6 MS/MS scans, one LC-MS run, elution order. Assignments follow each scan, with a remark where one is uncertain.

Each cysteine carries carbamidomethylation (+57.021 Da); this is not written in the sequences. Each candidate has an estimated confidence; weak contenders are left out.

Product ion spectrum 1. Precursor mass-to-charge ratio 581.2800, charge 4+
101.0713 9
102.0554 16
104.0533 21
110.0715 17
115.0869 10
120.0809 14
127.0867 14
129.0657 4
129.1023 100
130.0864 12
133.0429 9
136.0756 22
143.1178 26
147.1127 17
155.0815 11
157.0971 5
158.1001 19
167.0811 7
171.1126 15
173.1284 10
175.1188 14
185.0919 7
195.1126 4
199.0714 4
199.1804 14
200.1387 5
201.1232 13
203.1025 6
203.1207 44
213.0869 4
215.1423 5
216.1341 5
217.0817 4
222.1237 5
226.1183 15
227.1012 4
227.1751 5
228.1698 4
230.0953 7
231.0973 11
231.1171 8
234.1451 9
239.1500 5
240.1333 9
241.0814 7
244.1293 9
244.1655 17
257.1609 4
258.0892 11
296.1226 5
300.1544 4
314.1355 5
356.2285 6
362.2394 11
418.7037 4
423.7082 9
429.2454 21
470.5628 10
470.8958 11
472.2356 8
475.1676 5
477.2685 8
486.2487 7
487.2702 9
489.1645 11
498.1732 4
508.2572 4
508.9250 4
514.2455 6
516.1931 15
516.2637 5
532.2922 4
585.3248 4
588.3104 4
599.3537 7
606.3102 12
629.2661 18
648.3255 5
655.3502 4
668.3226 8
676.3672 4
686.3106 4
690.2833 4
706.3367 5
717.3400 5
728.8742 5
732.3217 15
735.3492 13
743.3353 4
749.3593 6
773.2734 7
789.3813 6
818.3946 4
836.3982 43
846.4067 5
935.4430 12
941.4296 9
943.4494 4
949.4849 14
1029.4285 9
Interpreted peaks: 147.1127 is y1 | 234.1451 is y2 | 362.2394 is y3 | 477.2685 is y4 | 606.3102 is y5 | 735.3492 is y6 | 836.3982 is y7 | 418.7037 is y7 2+ | 949.4849 is y8 | 789.3813 is y14 2+ | 231.1171 is b2 | 487.2702 is b4 | 129.1023 is y1-H2O | 130.0864 is y1-NH3 | 216.1341 is y2-H2O | 717.3400 is y6-H2O | 818.3946 is y7-H2O | 203.1207 is a2 | 296.1226 is int PSE-H2O | 314.1355 is int PSE | 356.2285 is int VKQ | 475.1676 is int TEED | 514.2455 is int KQPC | 516.1931 is int PSESD | 101.0713 is immonium Q | 102.0554 is immonium E | 104.0533 is immonium M | 133.0429 is immonium C(cam)
Putative peptide: MVKQPCPSESDIITEEDKSK picked at isotope +1
Est. probability: 90%
Calculated mass: 2320.0927 Da

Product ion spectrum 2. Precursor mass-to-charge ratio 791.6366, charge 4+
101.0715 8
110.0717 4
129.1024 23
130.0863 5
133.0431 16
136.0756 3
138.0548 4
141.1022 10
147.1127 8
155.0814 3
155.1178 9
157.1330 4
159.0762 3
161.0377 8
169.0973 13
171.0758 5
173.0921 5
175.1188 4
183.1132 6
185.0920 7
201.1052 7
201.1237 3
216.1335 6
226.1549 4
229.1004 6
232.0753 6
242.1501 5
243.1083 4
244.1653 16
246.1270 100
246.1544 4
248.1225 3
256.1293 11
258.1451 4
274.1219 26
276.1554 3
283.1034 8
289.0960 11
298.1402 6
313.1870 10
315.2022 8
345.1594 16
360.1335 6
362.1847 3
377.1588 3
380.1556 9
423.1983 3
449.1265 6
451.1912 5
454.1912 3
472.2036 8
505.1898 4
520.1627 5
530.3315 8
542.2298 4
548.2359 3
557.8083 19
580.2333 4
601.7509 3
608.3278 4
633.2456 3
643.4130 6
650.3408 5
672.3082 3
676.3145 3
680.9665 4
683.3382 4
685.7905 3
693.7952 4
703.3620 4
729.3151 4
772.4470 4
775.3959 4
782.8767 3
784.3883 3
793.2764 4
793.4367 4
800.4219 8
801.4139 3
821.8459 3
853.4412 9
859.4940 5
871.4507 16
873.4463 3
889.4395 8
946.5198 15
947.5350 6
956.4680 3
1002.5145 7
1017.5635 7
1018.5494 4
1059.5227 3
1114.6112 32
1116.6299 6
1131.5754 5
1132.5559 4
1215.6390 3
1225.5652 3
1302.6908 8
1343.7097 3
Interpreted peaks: 147.1127 is y1 | 244.1653 is y2 | 315.2022 is y3 | 530.3315 is y5 | 643.4130 is y6 | 859.4940 is y8 | 946.5198 is y9 | 1017.5635 is y10 | 1114.6112 is y11 | 557.8083 is y11 2+ | 608.3278 is y12 2+ | 1302.6908 is y13 | 274.1219 is b2 | 345.1594 is b3 | 505.1898 is b4 | 633.2456 is b5 | 793.2764 is b6 | 129.1024 is y1-H2O | 130.0863 is y1-NH3 | 226.1549 is y2-H2O | 133.0431 is a1 | 246.1270 is a2 | 141.1022 is int PA-CO | 155.0814 is int TA-H2O | 159.0762 is int AS | 169.0973 is int PA | 173.0921 is int TA | 183.1132 is int IS-H2O | 185.0920 is int PS | 201.1237 is int IS | 216.1335 is int SK | 232.0753 is int AC | 243.1083 is int QN | 256.1293 is int PAS | 289.0960 is int CQ | 313.1870 is int PSK | 360.1335 is int ACQ | 449.1265 is int CQC | 472.2036 is int PASSE | 520.1627 is int ACQC | 101.0715 is immonium Q
Putative peptide: CIACQCPSKQNQTTAISTPASSEISKAPK
Est. probability: 99%
Calculated mass: 3162.5108 Da

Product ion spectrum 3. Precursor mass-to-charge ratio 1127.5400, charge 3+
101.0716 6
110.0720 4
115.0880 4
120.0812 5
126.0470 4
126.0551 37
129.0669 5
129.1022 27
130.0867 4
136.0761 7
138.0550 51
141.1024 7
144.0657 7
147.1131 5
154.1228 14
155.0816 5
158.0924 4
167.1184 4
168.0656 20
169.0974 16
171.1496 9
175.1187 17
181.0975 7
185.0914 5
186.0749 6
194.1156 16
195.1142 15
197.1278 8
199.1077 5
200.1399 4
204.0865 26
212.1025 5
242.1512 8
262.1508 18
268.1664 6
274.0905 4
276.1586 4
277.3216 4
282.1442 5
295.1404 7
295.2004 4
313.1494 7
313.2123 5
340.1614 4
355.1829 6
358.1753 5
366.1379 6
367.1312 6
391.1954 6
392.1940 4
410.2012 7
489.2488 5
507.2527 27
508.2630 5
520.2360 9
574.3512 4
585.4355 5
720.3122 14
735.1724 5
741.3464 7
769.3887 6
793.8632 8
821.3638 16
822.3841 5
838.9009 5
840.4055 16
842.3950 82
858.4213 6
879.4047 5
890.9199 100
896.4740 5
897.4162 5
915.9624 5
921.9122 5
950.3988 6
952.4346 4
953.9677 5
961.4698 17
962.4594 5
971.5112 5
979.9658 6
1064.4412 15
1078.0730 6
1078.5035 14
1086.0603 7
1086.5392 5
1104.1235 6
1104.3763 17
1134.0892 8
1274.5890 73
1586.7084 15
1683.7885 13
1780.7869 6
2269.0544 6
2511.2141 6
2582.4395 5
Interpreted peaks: 175.1187 is y1 | 262.1508 is y2 | 391.1954 is y3 | 520.2360 is y4 | 720.3122 is y6 | 821.3638 is y7 | 950.3988 is y8 | 1064.4412 is y9 | 1274.5890 is y11 | 1586.7084 is y14 | 793.8632 is y14 2+ | 1683.7885 is y15 | 842.3950 is y15 2+ | 890.9199 is y16 2+ | 169.0974 is b2 | 268.1664 is b3 | 858.4213 is b9 | 971.5112 is b10 | 158.0924 is y1-NH3 | 741.3464 is b8-H2O | 840.4055 is b9-H2O | 141.1024 is a2 | 167.1184 is int PP-CO | 181.0975 is int TP-H2O | 185.0914 is int PS | 195.1142 is int PP | 197.1278 is int PV | 199.1077 is int TP | 242.1512 is int IQ | 282.1442 is int PPS | 295.1404 is int PSQ-H2O | 313.1494 is int PSQ | 410.2012 is int PPSQ | 507.2527 is int PPPSQ | 101.0716 is immonium Q
Putative peptide: APVSSTESVIQSN[Deamidated]TPTPPPSQPLNETAEEESR
Est. probability: 55%
Other candidates: APVSSTESVIQ[Deamidated]SNTPTPPPSQPLNETAEEESR (30%); APVSSTESVIQSNTPTPPPSQPLNETAEEESR picked at isotope +1 (15%)

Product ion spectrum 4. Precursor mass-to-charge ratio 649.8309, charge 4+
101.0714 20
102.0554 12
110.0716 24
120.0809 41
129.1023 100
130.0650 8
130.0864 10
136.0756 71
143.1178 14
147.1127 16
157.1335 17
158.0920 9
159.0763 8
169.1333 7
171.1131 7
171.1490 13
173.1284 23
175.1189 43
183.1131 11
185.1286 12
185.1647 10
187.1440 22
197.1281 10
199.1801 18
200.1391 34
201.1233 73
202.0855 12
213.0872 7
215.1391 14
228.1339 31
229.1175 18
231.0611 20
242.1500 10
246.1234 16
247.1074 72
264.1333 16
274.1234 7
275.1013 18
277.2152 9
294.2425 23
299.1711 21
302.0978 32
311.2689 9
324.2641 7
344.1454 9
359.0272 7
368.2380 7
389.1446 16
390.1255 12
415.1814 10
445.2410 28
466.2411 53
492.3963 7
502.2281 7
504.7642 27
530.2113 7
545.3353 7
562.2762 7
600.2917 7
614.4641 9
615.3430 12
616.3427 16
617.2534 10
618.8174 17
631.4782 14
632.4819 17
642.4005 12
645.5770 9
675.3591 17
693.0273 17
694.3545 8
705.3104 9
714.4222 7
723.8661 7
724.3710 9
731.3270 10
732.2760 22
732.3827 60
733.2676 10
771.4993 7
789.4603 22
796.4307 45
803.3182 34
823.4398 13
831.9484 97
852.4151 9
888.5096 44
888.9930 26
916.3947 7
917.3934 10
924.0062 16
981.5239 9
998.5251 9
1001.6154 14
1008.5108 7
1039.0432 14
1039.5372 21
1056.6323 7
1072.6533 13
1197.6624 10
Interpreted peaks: 175.1189 is y1 | 466.2411 is y3 | 694.3545 is y5 | 852.4151 is y7 | 1008.5108 is y8 | 504.7642 is y8 2+ | 562.2762 is y9 2+ | 618.8174 is y10 2+ | 675.3591 is y11 2+ | 732.3827 is y12 2+ | 796.4307 is y13 2+ | 831.9484 is y14 2+ | 924.0062 is y16 2+ | 616.3427 is y16 3+ | 981.5239 is y17 2+ | 1039.0432 is y18 2+ | 693.0273 is y18 3+ | 158.0920 is y1-NH3 | 723.8661 is y12-NH3 2+ | 823.4398 is y14-NH3 2+ | 275.1013 is b2-NH3 | 389.1446 is b3-H2O | 390.1255 is b3-NH3 | 502.2281 is b4-H2O | 617.2534 is b5-H2O | 732.2760 is b6-H2O | 733.2676 is b6-NH3 | 803.3182 is b7-H2O | 916.3947 is b8-H2O | 917.3934 is b8-NH3 | 101.0714 is a1 | 264.1333 is a2 | 645.5770 is prec-NH3 4+ | 302.0978 is int DDA | 344.1454 is int DID | 415.1814 is int IDDA | 136.0756 is immonium Y | 724.3710 is y12-NH3 2+ iso1 | 1039.5372 is y18 2+ iso1
Putative peptide: QYDIDDAIAKNLIDRSALDQYR
Est. probability: 99%
Calculated mass: 2595.2929 Da

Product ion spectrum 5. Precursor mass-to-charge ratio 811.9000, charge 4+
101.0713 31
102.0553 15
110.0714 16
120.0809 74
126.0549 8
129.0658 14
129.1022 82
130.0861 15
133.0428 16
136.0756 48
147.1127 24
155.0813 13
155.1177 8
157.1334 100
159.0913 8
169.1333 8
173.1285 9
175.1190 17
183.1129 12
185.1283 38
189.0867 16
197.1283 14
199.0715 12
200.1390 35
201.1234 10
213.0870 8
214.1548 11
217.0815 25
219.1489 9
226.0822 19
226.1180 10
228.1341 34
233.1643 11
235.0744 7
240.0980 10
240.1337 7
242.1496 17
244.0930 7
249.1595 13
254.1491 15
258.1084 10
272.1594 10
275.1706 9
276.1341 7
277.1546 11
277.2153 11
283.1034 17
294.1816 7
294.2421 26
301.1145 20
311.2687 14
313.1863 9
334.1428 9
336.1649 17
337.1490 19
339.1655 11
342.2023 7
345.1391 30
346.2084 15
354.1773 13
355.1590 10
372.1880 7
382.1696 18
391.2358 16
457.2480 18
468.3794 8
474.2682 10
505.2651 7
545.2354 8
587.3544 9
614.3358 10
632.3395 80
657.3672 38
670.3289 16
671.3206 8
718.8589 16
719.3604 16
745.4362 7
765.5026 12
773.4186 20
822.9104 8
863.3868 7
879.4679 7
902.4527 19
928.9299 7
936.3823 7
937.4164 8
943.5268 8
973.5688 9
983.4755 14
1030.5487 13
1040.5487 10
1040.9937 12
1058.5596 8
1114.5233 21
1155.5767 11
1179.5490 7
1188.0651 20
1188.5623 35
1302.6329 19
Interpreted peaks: 147.1127 is y1 | 275.1706 is y3 | 346.2084 is y4 | 474.2682 is y5 | 587.3544 is y6 | 294.1816 is y6 2+ | 773.4186 is y8 | 902.4527 is y9 | 1030.5487 is y10 | 983.4755 is y18 2+ | 1040.9937 is y19 2+ | 1114.5233 is y20 2+ | 1188.0651 is y21 2+ | 185.1283 is b2 | 272.1594 is b3 | 928.9299 is b16 2+ | 129.1022 is y1-H2O | 130.0861 is y1-NH3 | 200.1390 is y2-H2O | 201.1234 is y2-NH3 | 457.2480 is y5-NH3 | 1179.5490 is y21-NH3 2+ | 254.1491 is b3-H2O | 157.1334 is a2 | 313.1863 is int IQA | 345.1391 is int SEQ | 101.0713 is immonium Q | 102.0553 is immonium E | 120.0809 is immonium F | 136.0756 is immonium Y | 1188.5623 is y21 2+ iso1
Putative peptide: ALSEQINIFFDYSGRDLEDKEGEIQAGAK picked at isotope +1
Est. probability: 70%
Other candidates: ALSEQIN[Deamidated]IFFDYSGRDLEDKEGEIQAGAK (10%); ALSEQ[Deamidated]INIFFDYSGRDLEDKEGEIQAGAK (5%)

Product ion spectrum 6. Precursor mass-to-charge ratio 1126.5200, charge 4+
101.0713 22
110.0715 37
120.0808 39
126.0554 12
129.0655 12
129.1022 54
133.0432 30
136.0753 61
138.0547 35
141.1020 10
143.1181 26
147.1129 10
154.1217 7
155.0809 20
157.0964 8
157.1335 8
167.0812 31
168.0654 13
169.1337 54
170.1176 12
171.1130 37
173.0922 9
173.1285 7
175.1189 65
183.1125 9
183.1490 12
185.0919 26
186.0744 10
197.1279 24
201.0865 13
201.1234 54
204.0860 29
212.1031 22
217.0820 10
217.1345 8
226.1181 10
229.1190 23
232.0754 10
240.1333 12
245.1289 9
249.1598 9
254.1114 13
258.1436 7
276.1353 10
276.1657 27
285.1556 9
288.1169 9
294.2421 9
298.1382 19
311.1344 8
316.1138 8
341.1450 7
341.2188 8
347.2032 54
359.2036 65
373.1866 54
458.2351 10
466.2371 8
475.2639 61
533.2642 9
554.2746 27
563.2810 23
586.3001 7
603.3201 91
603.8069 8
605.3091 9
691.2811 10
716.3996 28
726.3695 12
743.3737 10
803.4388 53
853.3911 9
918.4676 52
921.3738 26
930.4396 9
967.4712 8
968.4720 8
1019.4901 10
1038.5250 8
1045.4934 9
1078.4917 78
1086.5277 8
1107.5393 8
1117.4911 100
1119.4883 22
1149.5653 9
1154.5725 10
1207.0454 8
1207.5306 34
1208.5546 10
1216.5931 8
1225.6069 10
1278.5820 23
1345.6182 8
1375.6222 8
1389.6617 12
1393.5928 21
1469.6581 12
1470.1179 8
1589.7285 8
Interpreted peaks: 175.1189 is y1 | 276.1657 is y2 | 347.2032 is y3 | 475.2639 is y4 | 603.3201 is y5 | 716.3996 is y6 | 803.4388 is y7 | 918.4676 is y8 | 1078.4917 is y9 | 1207.5306 is y10 | 1278.5820 is y11 | 1393.5928 is y12 | 229.1190 is b2 | 967.4712 is b9 | 1038.5250 is b10 | 563.2810 is b11 2+ | 726.3695 is b14 2+ | 458.2351 is y4-NH3 | 586.3001 is y5-NH3 | 605.3091 is b5-H2O | 1107.5393 is b11-H2O | 554.2746 is b11-H2O 2+ | 603.8069 is b12-H2O 2+ | 968.4720 is b18-NH3 2+ | 201.1234 is a2 | 240.1333 is int TGV-H2O | 258.1436 is int TGV | 288.1169 is int ATD | 316.1138 is int DAE | 341.2188 is int LNL | 101.0713 is immonium Q | 110.0715 is immonium H | 133.0432 is immonium C(cam)
Putative peptide: DIEKHSTGVASVLNLCEVLLHDCDACATDAECDSIQQATR picked at isotope +1
Est. probability: 90%
Calculated mass: 4501.0254 Da

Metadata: Organism of origin: Homo sapiens. The sample: material: peripheral blood mononuclear cells; treatment: inflammatory stimulation; extract: nuclear proteins; method: Q Exactive LC-MS/MS. Proteins were subjected to digestion with trypsin. Fragmentation by HCD.